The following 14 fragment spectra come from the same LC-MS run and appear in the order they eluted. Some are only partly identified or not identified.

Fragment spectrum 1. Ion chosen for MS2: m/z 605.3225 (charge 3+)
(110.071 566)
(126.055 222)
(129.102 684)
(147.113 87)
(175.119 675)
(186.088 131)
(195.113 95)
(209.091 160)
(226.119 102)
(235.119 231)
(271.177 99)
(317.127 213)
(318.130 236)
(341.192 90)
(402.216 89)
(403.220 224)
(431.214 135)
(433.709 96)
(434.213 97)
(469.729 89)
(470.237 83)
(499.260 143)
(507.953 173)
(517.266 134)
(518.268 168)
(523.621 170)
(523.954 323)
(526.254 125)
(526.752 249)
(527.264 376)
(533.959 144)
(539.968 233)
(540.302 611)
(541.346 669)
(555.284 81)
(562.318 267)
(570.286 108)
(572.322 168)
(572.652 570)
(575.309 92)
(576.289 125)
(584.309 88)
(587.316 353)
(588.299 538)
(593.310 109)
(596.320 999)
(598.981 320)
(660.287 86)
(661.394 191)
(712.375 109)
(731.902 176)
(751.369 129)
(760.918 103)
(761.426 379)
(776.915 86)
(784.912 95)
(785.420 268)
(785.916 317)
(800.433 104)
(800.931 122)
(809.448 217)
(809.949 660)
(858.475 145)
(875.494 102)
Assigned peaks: H immonium = 110.07; y1 = 175.12; b7(2+) = 433.71; b7(2+) M+1 = 434.21; b4 = 499.26; b9(2+) = 526.25; b9(2+) M+1 = 526.75; y4 = 562.32; y5 = 661.39
Candidates, best first:
- QDVRETHANVVHLHR as its M+3 isotope: 65%

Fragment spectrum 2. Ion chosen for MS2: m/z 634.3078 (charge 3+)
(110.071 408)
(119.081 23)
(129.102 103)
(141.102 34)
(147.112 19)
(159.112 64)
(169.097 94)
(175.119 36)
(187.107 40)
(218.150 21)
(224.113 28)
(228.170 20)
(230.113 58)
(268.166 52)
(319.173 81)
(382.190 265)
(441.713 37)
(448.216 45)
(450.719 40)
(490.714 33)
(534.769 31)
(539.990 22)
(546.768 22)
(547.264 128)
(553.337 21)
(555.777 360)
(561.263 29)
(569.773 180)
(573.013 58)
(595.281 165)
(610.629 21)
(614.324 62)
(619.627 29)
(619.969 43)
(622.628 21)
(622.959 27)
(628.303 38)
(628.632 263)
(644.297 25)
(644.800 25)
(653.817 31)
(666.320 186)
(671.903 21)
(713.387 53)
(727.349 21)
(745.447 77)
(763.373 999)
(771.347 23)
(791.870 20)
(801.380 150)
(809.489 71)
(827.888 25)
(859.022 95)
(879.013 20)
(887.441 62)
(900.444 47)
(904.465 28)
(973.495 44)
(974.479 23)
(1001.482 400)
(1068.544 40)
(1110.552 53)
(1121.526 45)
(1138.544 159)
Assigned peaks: H immonium = 110.07; internal PA-CO = 141.10; internal PA = 169.10; y1 = 175.12; b2 = 230.11; y3 = 319.17; y7(2+) = 382.19; y8-H2O(2+) = 441.71; y4 = 448.22; y8(2+) = 450.72; b9-NH3(2+) = 561.26; b9(2+) = 569.77; y5 = 595.28; b5 = 614.32; prec-H2O(3+) = 628.30; prec-NH3(3+) = 628.63; y11(2+) = 644.30; y11(2+) M+1 = 644.80; b11(2+) = 653.82; y6 = 666.32; b6 = 713.39; b12(2+) = 727.35; y7 = 763.37; y13-NH3(2+) = 771.35; b13(2+) = 791.87; y14-NH3(2+) = 827.89; b7 = 887.44; y8 = 900.44; b8 = 1001.48; a9 = 1110.55; b9-NH3 = 1121.53; b9 = 1138.54
Candidates, best first:
- TQIRDVC(pam)NHPAFEGSR: 90%

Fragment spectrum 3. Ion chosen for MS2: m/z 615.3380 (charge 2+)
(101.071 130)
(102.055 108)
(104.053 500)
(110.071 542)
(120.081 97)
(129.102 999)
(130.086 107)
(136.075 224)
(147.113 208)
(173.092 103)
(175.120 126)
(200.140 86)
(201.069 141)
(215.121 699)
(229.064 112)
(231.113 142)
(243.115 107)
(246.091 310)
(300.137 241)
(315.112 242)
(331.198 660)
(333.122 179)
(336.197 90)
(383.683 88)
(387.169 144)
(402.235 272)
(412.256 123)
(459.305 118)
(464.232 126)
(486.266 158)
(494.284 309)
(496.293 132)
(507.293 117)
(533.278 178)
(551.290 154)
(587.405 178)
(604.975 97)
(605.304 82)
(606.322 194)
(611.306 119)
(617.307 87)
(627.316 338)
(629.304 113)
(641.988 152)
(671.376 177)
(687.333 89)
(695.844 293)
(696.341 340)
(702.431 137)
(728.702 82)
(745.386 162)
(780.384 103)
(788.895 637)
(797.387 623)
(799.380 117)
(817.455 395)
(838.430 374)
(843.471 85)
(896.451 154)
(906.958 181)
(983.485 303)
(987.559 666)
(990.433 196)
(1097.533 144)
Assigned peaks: y1-H2O = 129.10; y1-NH3 = 130.09; y1 = 147.11; a2 = 215.12; b2 = 243.12; b3 = 300.14; y4 = 459.31; y9(2+) = 494.28; b10-H2O(2+) = 533.28; y5 = 587.41; prec-H2O(2+) = 606.32; y6 = 702.43; y7 = 817.46; y9 = 987.56
Candidates, best first:
- (+26)-CIGIDDKGRVK: 75%

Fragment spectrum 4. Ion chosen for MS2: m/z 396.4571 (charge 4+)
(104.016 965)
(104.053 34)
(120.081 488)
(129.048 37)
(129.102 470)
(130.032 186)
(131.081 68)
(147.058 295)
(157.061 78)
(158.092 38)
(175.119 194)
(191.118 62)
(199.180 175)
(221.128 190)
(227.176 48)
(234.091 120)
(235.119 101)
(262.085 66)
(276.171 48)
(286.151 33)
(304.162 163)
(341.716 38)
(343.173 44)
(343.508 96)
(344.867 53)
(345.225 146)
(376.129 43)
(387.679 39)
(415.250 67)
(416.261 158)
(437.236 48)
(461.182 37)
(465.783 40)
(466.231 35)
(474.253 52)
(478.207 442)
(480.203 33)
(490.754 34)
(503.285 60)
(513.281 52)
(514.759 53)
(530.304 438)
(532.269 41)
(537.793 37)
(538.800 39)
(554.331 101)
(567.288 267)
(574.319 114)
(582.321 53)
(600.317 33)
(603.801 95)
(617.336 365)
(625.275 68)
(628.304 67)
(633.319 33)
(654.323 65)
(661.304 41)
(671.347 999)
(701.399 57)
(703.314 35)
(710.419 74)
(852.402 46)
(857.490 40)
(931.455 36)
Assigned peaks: F immonium = 120.08; y1-NH3 = 158.09; y1 = 175.12; a2 = 221.13; y2-H2O = 286.15; y2 = 304.16; y3-NH3 = 461.18; y3 = 478.21; y8(2+) = 490.75; internal PEKGGL = 582.32; y10(2+) = 603.80; y4 = 625.28; y7 = 852.40
Candidates, best first:
- TFKPEKGGLFC(pam)ER: 90%

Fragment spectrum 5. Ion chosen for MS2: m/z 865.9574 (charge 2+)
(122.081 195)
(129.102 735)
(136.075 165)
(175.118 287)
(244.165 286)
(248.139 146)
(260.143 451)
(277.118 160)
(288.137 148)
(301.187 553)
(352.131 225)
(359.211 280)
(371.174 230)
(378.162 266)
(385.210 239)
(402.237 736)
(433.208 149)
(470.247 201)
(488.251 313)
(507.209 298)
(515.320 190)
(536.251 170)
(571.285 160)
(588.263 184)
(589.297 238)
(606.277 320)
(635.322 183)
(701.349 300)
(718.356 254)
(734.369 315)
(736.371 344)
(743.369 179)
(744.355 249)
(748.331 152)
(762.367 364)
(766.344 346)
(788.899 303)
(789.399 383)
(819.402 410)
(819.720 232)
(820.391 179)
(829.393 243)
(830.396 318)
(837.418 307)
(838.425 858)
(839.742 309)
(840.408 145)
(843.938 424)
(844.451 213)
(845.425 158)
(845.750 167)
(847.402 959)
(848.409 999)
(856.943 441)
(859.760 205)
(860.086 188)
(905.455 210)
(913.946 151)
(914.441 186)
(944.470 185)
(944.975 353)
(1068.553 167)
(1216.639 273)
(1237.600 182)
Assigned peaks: y1 = 175.12; a2 = 260.14; b2 = 288.14; a3 = 359.21; b4-H2O = 470.25; b4 = 488.25; b13-H2O(2+) = 734.37; b7 = 743.37; prec-H2O(2+) = 856.94; y9-NH3 = 1068.55
Candidates, best first:
- C(pam)IVTGTPVRQEMVAR: 25%

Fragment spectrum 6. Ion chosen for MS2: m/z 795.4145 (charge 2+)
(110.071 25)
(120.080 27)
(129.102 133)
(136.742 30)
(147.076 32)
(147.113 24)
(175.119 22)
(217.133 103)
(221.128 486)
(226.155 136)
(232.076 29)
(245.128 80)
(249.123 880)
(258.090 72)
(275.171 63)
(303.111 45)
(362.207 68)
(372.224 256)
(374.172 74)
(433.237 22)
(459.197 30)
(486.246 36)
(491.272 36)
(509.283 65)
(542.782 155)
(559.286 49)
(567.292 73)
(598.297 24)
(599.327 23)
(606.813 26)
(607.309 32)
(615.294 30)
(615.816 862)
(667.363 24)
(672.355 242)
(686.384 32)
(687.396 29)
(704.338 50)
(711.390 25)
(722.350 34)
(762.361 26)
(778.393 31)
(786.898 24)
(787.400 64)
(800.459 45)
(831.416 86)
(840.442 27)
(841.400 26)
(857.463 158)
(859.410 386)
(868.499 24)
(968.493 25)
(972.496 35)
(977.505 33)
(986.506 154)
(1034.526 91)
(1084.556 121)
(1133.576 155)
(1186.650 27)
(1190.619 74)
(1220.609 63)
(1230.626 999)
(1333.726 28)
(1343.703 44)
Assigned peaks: -
Candidates, best first: unknown

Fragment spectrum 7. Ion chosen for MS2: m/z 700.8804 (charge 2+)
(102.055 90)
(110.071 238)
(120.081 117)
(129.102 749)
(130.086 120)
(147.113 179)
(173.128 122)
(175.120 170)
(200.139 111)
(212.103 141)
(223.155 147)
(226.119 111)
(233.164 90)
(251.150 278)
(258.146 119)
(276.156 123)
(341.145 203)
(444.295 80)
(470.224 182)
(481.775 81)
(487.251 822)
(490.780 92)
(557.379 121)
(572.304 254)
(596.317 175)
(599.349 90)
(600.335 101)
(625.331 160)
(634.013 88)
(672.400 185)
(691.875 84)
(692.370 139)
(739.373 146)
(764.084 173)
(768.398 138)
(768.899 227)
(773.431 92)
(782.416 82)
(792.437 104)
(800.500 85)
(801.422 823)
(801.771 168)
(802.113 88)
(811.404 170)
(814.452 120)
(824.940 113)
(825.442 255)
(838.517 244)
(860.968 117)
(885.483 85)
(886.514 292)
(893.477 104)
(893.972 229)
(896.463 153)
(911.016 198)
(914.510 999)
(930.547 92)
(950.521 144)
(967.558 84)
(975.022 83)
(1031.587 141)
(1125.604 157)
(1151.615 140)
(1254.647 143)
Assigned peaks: E immonium = 102.06; F immonium = 120.08; y1-H2O = 129.10; y1-NH3 = 130.09; y1 = 147.11; y2-H2O = 258.15; y2 = 276.16; internal PNE = 341.15; y4-NH3 = 470.22; y4 = 487.25; y5 = 600.34; prec-H2O(2+) = 691.88; prec-NH3(2+) = 692.37; a7 = 773.43; b7 = 801.42; a8 = 886.51; b8 = 914.51; b10 = 1125.60; b11 = 1254.65
Candidates, best first:
- (+26)-ARLFGTEIPNEK: 30%

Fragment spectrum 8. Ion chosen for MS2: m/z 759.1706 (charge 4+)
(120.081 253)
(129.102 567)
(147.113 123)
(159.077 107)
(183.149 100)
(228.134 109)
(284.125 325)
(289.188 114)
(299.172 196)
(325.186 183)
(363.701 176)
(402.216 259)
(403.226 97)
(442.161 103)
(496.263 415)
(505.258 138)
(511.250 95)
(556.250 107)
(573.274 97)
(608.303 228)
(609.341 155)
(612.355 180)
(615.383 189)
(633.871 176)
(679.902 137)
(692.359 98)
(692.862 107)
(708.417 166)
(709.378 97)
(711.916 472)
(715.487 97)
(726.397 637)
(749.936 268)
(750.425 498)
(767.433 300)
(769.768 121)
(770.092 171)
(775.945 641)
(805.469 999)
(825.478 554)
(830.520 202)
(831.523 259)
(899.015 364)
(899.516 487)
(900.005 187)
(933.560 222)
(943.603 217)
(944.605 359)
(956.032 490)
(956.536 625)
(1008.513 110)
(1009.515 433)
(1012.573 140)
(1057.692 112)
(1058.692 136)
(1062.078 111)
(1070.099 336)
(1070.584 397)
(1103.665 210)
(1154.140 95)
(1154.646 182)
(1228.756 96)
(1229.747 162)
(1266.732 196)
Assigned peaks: F immonium = 120.08; internal IN = 228.13; internal PAD = 284.13; internal PIN = 325.19; b7(2+) = 363.70; b4 = 402.22; b8-H2O(2+) = 403.23; y4 = 496.26; b10(2+) = 505.26; internal PADIN = 511.25; internal PINPAD = 608.30; y5 = 609.34; b6 = 612.36; y11(2+) = 633.87; b13(2+) = 692.36; b13(2+) M+1 = 692.86; y6 = 708.42; b7-NH3 = 709.38; y13(2+) = 711.92; b7 = 726.40; y14-NH3(2+) = 767.43; y21(3+) = 769.77; y14(2+) = 775.95; y7 = 805.47; y15(2+) = 825.48; y16(2+) = 899.02; y16(2+) M+1 = 899.52; y8 = 933.56; y17(2+) = 956.03; y17(2+) M+1 = 956.54; b10 = 1009.52; y18(2+) = 1012.57; y19(2+) = 1070.10; y10 = 1103.67; y21(2+) = 1154.14; y21(2+) M+1 = 1154.65; y11 = 1266.73
Candidates, best first:
- MKAAPINPADINFVQGVYGLKPVLPHSR as its M+1 isotope: 99%

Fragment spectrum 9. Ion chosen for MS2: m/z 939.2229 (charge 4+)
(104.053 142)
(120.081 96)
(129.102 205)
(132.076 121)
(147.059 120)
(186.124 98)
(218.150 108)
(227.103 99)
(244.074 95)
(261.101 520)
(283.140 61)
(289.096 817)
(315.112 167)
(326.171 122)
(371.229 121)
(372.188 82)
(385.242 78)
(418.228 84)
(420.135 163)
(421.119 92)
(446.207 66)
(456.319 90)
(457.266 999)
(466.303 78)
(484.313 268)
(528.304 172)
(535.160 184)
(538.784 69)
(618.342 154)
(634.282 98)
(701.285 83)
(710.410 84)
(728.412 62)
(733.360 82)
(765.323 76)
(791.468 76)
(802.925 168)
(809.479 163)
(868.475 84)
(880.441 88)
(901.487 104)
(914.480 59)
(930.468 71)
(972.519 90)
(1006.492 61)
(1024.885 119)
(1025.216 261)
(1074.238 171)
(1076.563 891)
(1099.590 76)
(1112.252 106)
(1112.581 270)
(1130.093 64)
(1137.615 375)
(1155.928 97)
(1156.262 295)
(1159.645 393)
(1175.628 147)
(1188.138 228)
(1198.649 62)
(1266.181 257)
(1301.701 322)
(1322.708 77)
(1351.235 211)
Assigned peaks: M immonium = 104.05; F immonium = 120.08; y1-H2O = 129.10; internal GK = 186.12; y2 = 218.15; a2 = 261.10; b2 = 289.10; internal GTNV = 372.19; y4 = 418.23; b3 = 420.14; internal C(pam)MD = 421.12; b4 = 535.16; y10(2+) = 538.78; y6 = 618.34; y7 = 733.36; y8 = 880.44; y31(3+) = 1024.89; y31(3+) M+1 = 1025.22; y10 = 1076.56; y33(3+) = 1112.25; y33(3+) M+1 = 1112.58; y22(2+) = 1137.62; y34(3+) = 1155.93; y34(3+) M+1 = 1156.26; y11 = 1175.63; y23(2+) = 1188.14; y25(2+) = 1266.18; y26(2+) = 1301.70; y27(2+) = 1351.24
Candidates, best first:
- NC(pam)MDFGTNVVAGVTPGKGGQLFEGKVPVFDTVAEAK: 40%

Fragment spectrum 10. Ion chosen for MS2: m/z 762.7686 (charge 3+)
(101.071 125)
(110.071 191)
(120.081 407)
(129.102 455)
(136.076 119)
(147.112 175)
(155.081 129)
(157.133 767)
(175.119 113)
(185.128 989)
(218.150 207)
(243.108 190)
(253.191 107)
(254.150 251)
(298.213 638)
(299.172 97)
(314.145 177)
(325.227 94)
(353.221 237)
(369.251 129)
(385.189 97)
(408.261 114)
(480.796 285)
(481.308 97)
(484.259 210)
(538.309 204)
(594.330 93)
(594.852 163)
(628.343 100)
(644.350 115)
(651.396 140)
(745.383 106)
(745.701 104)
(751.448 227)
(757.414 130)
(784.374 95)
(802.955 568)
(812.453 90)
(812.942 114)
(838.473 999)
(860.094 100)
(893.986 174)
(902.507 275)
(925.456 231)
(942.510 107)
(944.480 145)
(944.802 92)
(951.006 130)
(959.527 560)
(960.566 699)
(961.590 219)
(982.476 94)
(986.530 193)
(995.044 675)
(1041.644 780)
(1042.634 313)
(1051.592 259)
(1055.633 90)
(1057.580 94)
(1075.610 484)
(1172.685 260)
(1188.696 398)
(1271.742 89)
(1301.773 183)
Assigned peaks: Q immonium = 101.07; y1-H2O = 129.10; y1 = 147.11; a2 = 157.13; b2 = 185.13; y2 = 218.15; internal NQ = 243.11; b3 = 298.21; internal LAN = 299.17; internal ANQ = 314.15; b4 = 369.25; y9(2+) = 480.80; y10(2+) = 538.31; b6-NH3 = 594.33; y11(2+) = 594.85; y12(2+) = 651.40; y14(2+) = 751.45; y15(2+) = 802.96; y16(2+) = 838.47; y17-NH3(2+) = 893.99; y17(2+) = 902.51; y18-NH3(2+) = 951.01; y18(2+) = 959.53; y19-NH3(2+) = 986.53; y19(2+) = 995.04; y20(2+) = 1051.59; y10 = 1075.61; y11 = 1188.70; y12 = 1301.77
Candidates, best first:
- ALLANQACSLILN(deam)GRITTTLAK: 95%

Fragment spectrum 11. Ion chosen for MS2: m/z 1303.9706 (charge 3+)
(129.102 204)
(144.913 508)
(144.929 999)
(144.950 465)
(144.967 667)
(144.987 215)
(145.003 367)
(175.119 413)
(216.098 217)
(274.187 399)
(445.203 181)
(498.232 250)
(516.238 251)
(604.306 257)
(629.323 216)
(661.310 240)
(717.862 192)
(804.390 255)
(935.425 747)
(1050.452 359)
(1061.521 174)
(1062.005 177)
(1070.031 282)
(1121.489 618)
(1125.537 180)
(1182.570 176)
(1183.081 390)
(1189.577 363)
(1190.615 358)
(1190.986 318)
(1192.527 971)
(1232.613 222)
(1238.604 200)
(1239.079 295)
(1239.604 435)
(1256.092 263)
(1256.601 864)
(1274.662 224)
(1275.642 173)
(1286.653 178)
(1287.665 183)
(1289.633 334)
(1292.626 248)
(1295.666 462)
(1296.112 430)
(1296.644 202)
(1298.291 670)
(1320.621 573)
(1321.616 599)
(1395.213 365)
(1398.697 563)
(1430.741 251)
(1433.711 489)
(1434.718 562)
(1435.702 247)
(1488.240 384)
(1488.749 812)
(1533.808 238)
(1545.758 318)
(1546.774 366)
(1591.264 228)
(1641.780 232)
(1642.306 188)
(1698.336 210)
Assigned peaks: y1 = 175.12; b2 = 216.10; y2 = 274.19; b4 = 445.20; b5-H2O = 498.23; b5 = 516.24; y5 = 604.31; b6 = 629.32; y7 = 804.39; y8 = 935.43; y9 = 1050.45; y10 = 1121.49; y19-NH3(2+) = 1125.54; y20(2+) = 1182.57; y20(2+) M+1 = 1183.08; y11 = 1192.53; b21(2+) = 1238.60; y21(2+) = 1256.09; y21(2+) M+1 = 1256.60; y12 = 1320.62; y12 M+1 = 1321.62; b13 = 1398.70; y13 = 1433.71; y13 M+1 = 1434.72; b14 = 1545.76; b14 M+1 = 1546.77
Candidates, best first:
- SQQTAITPTRAQDFPEWYQQVIKAADMAENSEVR as its M+1 isotope: 65%
- SQQTAITPTRAQDFPEWYQ(deam)QVIKAADMAENSEVR: 15%
A deamidated peptide is hard to tell from a heavier isotope of the unmodified one.

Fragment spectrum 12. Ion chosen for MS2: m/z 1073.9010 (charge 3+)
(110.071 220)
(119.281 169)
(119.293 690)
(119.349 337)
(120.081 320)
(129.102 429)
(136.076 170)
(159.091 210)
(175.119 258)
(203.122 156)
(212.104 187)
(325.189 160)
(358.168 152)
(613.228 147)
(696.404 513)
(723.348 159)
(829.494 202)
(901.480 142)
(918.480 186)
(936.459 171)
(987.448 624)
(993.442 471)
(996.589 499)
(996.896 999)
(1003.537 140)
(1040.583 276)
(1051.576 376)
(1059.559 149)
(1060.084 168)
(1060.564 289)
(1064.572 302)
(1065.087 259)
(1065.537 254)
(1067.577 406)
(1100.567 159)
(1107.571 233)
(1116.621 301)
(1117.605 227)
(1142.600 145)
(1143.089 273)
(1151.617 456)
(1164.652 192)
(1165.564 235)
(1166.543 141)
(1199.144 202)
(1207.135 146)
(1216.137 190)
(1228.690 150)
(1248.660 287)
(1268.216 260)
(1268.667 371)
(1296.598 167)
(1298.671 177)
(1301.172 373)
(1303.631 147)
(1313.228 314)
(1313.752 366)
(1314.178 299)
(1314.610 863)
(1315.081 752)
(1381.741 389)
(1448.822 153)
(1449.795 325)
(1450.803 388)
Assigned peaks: H immonium = 110.07; F immonium = 120.08; y1 = 175.12; b5 = 358.17; b8 = 723.35; y9 = 987.45; b20(2+) = 1003.54; b21-NH3(2+) = 1051.58; b12-H2O = 1059.56; b21(2+) = 1060.08; b12-H2O M+1 = 1060.56; prec-H2O(3+) = 1067.58; b22(2+) = 1116.62; y21(2+) = 1142.60; y22(2+) = 1199.14; y23(2+) = 1248.66; y25(2+) = 1381.74
Candidates, best first:
- AGGATVHEVLAAARPMLVNFLLPGQEEGNTR as its M+1 isotope: 90%

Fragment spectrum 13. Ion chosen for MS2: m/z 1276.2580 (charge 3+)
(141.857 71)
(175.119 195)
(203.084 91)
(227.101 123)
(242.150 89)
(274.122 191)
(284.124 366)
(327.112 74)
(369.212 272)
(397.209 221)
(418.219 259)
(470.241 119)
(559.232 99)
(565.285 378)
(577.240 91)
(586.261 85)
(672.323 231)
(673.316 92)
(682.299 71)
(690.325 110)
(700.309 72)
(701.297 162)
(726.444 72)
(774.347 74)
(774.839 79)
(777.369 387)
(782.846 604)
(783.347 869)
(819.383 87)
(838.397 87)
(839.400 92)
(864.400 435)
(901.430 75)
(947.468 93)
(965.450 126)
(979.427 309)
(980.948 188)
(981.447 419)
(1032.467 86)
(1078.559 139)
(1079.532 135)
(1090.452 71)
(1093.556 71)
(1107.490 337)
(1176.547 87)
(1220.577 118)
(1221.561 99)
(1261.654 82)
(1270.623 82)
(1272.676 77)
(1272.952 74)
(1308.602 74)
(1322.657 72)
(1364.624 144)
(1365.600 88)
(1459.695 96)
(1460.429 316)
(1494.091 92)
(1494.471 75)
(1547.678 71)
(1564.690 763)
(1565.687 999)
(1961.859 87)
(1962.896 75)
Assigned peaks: y1 = 175.12; b2 = 203.08; internal PE = 227.10; internal QL = 242.15; b3 = 274.12; internal PEG = 284.12; internal PEGL = 397.21; y3 = 418.22; b6-H2O = 559.23; y4 = 565.29; b6 = 577.24; internal PCGSIQ = 586.26; b7-H2O = 672.32; b7 = 690.33; y14-NH3(2+) = 774.35; y6 = 777.37; y14(2+) = 782.85; y14(2+) M+1 = 783.35; b8-H2O = 819.38; y15(2+) = 839.40; y7 = 864.40; b9 = 965.45; y8 = 979.43; y18(2+) = 980.95; y18(2+) M+1 = 981.45; b10 = 1078.56; y9-NH3 = 1090.45; y9 = 1107.49; y10 = 1220.58; y12 = 1364.62; y25-H2O(2+) = 1365.60; y14-NH3 = 1547.68; y14 = 1564.69; y14 M+1 = 1565.69; b18 = 1962.90
Candidates, best first:
- AMAMATLFQLQDQLSDTPEGLPCGSIQDSPDFGWR as its M+1 isotope: 85%

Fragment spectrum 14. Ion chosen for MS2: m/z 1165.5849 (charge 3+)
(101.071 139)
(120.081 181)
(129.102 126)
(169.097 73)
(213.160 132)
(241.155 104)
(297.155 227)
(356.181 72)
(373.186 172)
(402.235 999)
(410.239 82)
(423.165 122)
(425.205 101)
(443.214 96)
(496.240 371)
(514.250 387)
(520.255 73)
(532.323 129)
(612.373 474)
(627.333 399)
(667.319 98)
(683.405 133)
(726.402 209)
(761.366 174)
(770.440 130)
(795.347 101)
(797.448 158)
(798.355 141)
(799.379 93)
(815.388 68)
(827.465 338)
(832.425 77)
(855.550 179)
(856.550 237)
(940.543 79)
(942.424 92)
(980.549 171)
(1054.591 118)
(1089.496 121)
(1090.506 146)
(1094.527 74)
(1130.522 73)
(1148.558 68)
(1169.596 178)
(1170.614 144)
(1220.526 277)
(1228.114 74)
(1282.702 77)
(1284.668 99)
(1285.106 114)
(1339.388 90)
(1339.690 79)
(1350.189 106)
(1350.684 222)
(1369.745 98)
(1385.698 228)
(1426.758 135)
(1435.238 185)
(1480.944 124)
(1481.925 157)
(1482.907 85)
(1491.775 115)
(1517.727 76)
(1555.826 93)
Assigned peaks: Q immonium = 101.07; F immonium = 120.08; y1-H2O = 129.10; internal PAQ = 297.16; internal QPF = 373.19; y4 = 402.24; internal PAQI = 410.24; b3 = 423.17; internal PFQF = 520.26; y6 = 612.37; y7 = 683.41; y8 = 770.44; b6 = 795.35; y9 = 827.47; y10 = 940.54; b7 = 942.42; y11 = 1054.59; b8 = 1089.50; b8 M+1 = 1090.51; y12 = 1169.60; y13 = 1282.70; y26(2+) = 1350.19; y26(2+) M+1 = 1350.68; y14 = 1369.75; y15 = 1426.76
Candidates, best first:
- MYQPFQFFM(ox)PAQIFFGAGSLDNLGSAPLPGTK as its M+1 isotope: 80%
- MYQPFQFFMP(ox)AQIFFGAGSLDNLGSAPLPGTK as its M+1 isotope: 5%
Too few site-determining ions to place the modification firmly.

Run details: The sample comes from Akkermansia muciniphila ATCC BAA-835. The proteins underwent trypsin digestion. The measurements used Orbitrap Exploris 480 as the mass spectrometer and HCD for fragmentation.